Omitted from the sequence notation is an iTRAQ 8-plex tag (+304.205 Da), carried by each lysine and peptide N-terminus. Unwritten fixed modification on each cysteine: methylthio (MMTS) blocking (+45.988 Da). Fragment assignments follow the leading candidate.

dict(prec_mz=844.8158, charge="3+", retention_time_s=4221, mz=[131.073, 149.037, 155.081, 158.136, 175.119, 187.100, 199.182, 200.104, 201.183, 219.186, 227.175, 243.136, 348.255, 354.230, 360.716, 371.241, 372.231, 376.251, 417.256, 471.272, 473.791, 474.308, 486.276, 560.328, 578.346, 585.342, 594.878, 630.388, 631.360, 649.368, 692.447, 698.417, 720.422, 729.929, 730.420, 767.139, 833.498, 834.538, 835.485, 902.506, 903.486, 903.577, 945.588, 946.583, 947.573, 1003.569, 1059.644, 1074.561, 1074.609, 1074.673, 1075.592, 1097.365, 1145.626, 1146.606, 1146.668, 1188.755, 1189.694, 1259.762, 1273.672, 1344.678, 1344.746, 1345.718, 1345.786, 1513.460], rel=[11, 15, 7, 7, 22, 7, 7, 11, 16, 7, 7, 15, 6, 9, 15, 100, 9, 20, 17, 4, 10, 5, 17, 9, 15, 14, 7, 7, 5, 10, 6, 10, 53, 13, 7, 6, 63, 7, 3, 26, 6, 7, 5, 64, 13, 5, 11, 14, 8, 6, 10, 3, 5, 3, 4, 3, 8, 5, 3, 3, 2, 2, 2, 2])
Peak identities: {"y(1) +R": 175.119, "y(3) +PV": 371.241, "y(4) +D": 486.276, "y(5) +V": 585.342, "y(6) +L": 698.417, "y(8) +GF": 902.506, "y(9) +T": 1003.569, "y(10) +A": 1074.609, "y(11) +A": 1145.626, "y(12) +Q": 1273.672, "y(13) +A": 1344.746, "b(1) +A": 376.251, "b(3) +TT": 578.346, "b(5) +AA": 720.422, "b(6) +L": 833.498, "b(7) +L": 946.583, "b(10) +LEA": 1259.762, "b(3)-H2O": 560.328, "b(4)-H2O": 631.360, "a(1)": 348.255, "internal LL-CO": 199.182, "internal AQ": 200.104, "internal LL": 227.175, "internal LE": 243.136}
Sequences that fit:
#1 ATTAALLLEAQAATGFLVDPVR, near certain
Mods: only the fixed ones; Molecular formula: C107[13C]7H190N29[15N]O34; Monoisotopic mass: 2531.4266 Da; Precursor error: -0.4 ppm; Share of listed intensity explained: 62%; From protein: Plectin (PLEC, Q15149); Position in protein: 3519-3540; Species: Homo sapiens; Measured neutral mass: 2531.426 Da; Order taken from the database: L8-E9, G15-F16, P20-V21

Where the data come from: Taxon: Homo sapiens. Experimental condition: strain: Calu-3; material: cells. Proteins were proteolysed with trypsin. The instrument used was TripleTOF 5600.